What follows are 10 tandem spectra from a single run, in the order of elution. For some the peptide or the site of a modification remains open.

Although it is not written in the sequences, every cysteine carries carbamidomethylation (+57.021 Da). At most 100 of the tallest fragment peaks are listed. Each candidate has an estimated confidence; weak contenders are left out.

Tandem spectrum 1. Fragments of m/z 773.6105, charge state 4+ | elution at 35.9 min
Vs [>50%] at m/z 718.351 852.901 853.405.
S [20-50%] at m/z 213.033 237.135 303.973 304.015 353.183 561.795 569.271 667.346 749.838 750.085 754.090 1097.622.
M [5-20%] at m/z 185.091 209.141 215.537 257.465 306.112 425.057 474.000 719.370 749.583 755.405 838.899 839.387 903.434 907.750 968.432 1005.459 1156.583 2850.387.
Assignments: 718.351 y13^2, 852.901 y16^2, 903.434 y17^2, 1005.459 y19^2, 185.091 b2, 353.183 b4, 968.432 b11, 306.112 int(GM(ox)T), 853.405 y16^2+i
Plausible peptides:
  SPPAPTGTDSGIGM(ox)TPGDPSDHQTTLQGSHK with an M+1 precursor: 0.60
  anything else: 0.40

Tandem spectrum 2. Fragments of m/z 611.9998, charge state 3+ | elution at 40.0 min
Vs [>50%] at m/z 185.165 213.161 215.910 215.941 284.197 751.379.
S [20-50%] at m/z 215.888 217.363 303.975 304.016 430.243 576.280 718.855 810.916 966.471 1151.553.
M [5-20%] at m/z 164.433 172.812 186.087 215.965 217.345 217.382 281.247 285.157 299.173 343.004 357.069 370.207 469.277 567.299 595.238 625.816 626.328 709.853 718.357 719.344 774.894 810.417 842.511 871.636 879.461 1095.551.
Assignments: 430.243 y4, 567.299 y5, 751.379 y7, 966.471 y9, 1151.553 y11, 576.280 y11^2, 625.816 y12^2, 718.357 y14^2, 774.894 y15^2, 810.417 y16^2, 213.161 b2, 284.197 b3, 709.853 y14-17^2, 185.165 a2, 186.087 int(NA), 285.157 int(NAV), 299.173 int(AIN), 370.207 int(AINA), 718.855 y14^2+i, 810.916 y16^2+i
Plausible peptides:
  VIAINAVGQSQPSHPSAR with an M+2 precursor: 0.99
Calculated monoisotopic mass: 1830.9700 Da; Explained intensity: 57%; Backbone bonds with an ion: 9 of 17

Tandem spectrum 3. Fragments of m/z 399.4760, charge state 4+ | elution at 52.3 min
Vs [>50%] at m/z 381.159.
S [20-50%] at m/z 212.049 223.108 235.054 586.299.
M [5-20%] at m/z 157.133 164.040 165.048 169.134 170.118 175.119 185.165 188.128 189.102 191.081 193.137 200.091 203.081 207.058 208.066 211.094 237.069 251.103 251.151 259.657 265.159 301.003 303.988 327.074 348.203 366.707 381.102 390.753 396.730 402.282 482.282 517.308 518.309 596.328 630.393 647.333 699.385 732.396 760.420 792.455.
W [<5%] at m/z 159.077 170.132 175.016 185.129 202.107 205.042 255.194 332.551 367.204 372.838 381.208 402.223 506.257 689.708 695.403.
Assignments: 175.119 y1, 482.282 y4, 596.328 y5, 695.403 y6, 792.455 y7, 396.730 y7^2, 348.203 b3, 518.309 b5, 259.657 b5^2, 732.396 b7, 366.707 b7^2, 402.223 b8^2
Plausible peptides:
  PIHLGVDAPVNGHIR: 0.90
Calculated monoisotopic mass: 1593.8740 Da; Explained intensity: 14%; Backbone bonds with an ion: 8 of 14

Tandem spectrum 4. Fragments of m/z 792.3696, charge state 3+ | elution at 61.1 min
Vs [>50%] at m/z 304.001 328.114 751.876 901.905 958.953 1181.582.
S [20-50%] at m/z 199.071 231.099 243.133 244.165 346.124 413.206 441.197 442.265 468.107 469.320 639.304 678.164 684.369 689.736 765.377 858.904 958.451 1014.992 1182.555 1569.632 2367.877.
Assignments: 244.165 y2, 442.265 y4, 765.377 y7, 1181.582 y11, 901.905 y16^2, 958.451 y17^2, 1014.992 y18^2, 346.124 b3, 199.071 b2-18, 328.114 b3-18, 441.197 b4-18, 243.133 int(EL), 958.953 y17^2+i
Plausible peptides:
  ESELLSM(ox)CQVDSTLEGHPTPK with an M+1 precursor: 0.90
Calculated monoisotopic mass: 2373.0828 Da; Explained intensity: 52%; Backbone bonds with an ion: 7 of 20

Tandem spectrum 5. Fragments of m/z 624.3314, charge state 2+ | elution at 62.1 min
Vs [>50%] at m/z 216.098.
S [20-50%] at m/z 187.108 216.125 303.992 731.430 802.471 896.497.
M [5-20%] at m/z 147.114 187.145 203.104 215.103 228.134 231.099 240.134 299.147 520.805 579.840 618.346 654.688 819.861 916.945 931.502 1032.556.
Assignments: 147.114 y1, 618.346 y5, 731.430 y6, 802.471 y7, 931.502 y8, 1032.556 y9, 215.103 b2, 187.108 a2
Plausible peptides:
  DVTEALTEIQK with an M+1 precursor: 0.99
Calculated monoisotopic mass: 1245.6452 Da; Explained intensity: 34%; Backbone bonds with an ion: 6 of 10

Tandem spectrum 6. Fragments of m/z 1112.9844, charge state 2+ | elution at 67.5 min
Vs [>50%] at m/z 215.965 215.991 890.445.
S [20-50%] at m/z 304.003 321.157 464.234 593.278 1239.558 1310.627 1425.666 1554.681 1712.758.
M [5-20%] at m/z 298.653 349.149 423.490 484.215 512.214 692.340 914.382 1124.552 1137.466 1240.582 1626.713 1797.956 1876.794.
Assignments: 464.234 y4, 593.278 y5, 692.340 y6, 890.445 y8, 1124.552 y10, 1239.558 y11, 1310.627 y12, 1425.666 y13, 1554.681 y14, 1712.758 y16, 349.149 b4, 512.214 b5, 321.157 a4
Plausible peptides:
  SGGFYSAEDADSFPTVESTEK with an M+1 precursor: 0.99
Calculated monoisotopic mass: 2222.9492 Da; Explained intensity: 54%; Backbone bonds with an ion: 11 of 20

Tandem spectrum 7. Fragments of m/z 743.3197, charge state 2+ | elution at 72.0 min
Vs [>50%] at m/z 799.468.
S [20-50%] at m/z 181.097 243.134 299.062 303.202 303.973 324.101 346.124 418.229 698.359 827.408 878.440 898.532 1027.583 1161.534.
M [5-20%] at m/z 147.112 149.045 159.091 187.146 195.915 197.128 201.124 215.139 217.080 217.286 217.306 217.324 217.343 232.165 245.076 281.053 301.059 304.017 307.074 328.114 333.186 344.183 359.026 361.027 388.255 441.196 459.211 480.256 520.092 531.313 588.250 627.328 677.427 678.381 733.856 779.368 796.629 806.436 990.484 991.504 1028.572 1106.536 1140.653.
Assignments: 333.186 y3, 480.256 y4, 627.328 y5, 698.359 y6, 827.408 y7, 990.484 y8, 1161.534 y10, 324.101 b2
Plausible peptides:
  YCGNYEAFFSAR with an M+1 precursor: 0.99
Calculated monoisotopic mass: 1483.6190 Da; Explained intensity: 17%; Backbone bonds with an ion: 7 of 11

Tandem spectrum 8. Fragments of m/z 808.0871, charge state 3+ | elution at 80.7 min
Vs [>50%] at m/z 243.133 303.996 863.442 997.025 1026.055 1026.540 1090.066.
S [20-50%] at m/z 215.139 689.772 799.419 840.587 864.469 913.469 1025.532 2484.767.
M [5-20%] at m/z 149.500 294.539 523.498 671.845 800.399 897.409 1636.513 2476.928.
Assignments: 799.419 y6, 863.442 y14^2, 997.025 y17^2, 1025.532 y18^2, 1090.066 y19^2, 243.133 b2, 215.139 a2
Plausible peptides:
  LEEGPAVQAVLTREEGLQYYR with an M+1 precursor: 0.90
Calculated monoisotopic mass: 2420.2336 Da; Explained intensity: 46%; Backbone bonds with an ion: 5 of 20

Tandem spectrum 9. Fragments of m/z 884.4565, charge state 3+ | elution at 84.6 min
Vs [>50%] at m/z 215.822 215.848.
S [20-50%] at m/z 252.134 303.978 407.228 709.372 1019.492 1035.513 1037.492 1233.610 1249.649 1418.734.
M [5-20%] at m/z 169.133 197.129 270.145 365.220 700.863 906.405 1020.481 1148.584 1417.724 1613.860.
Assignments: 407.228 y3, 1035.513 y10, 1148.584 y11, 1249.649 y12, 1417.724 y14, 709.372 y14^2, 1613.860 y16, 1037.492 b10, 1233.610 b12, 700.863 y14-17^2, 906.405 b9-18, 1019.492 b10-18, 1020.481 b10-17, 169.133 int(PV-28), 197.129 int(PV), 252.134 int(PAT-18), 270.145 int(PAT), 365.220 int(PVPA), 1418.734 y14+i
Plausible peptides:
  NN(deam)GHSVQVSIPVPATISGGNLAEPYK with an M+1 precursor: 0.50
  anything else: 0.50

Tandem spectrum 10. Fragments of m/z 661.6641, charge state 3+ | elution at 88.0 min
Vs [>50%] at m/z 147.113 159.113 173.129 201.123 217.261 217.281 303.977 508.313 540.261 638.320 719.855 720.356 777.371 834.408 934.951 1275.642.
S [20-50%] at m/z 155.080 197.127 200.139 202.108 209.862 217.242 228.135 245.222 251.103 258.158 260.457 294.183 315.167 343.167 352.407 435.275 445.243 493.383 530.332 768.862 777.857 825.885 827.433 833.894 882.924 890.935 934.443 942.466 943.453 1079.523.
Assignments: 147.113 y1, 294.183 y2, 508.313 y4, 827.433 y7, 942.466 y8, 1079.523 y9, 540.261 y9^2, 1275.642 y11, 638.320 y11^2, 719.855 y12^2, 777.371 y13^2, 833.894 y14^2, 890.935 y15^2, 934.443 y16^2, 201.123 b2, 315.167 b3, 768.862 y13-17^2, 173.129 a2, 197.127 int(PV), 200.139 int(NL-28), 228.135 int(NL), 720.356 y12^2+i, 934.951 y16^2+i
Plausible peptides:
  LSNLDYPVHDFGDLTFK with an M+2 precursor: 0.99
Calculated monoisotopic mass: 1979.9629 Da; Explained intensity: 59%; Backbone bonds with an ion: 12 of 16

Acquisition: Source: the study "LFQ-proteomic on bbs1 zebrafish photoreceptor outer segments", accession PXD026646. Organism(s): Danio rerio. Outer segments isolated from dissected retinae, sucrose gradient enrichment, iST kit digestion (trypsin), iRT spike-in; nanoLC C18 (M-Class) on Q Exactive HF-X, DDA top20 HCD, label-free quantification. Sample conditions: material: photoreceptor outer segments (retina); genotype: bbs1 knockout; time: adult, 5 months; extract: sucrose gradient enriched outer segments. The sample was digested using trypsin. Acquired with HCD fragmentation.